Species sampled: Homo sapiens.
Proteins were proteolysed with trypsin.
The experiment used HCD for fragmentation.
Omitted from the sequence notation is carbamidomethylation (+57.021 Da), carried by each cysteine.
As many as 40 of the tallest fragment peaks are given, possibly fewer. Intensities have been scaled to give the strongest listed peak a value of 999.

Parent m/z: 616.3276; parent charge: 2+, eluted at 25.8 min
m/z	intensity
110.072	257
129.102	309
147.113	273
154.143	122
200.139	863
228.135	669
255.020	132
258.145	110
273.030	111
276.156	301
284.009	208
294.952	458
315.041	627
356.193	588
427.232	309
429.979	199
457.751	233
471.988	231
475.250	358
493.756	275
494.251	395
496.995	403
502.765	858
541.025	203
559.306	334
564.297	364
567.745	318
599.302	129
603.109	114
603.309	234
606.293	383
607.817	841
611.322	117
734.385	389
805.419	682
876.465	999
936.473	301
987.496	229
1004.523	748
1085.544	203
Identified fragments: y1 = 147.113, y2 = 276.156, y4 = 475.250, y5 = 606.293, y6 = 734.385, y7 = 805.419, y8 = 876.465, y9 = 1004.523, y9^2 = 502.765, y10^2 = 559.306, b2 = 228.135, b3 = 356.193, b4 = 427.232, b10 = 1085.544, y1-18 = 129.102, y2-18 = 258.145, y9-17 = 987.496, y9-18^2 = 493.756, y9-17^2 = 494.251, a2 = 200.139, precursor-17^2 = 607.817
Sequence: NLQAAKMAQEK - 99%
Modifications: none
Chemical formula: C51H90N16O17S
Matched intensity: 68%
Taxon: Homo sapiens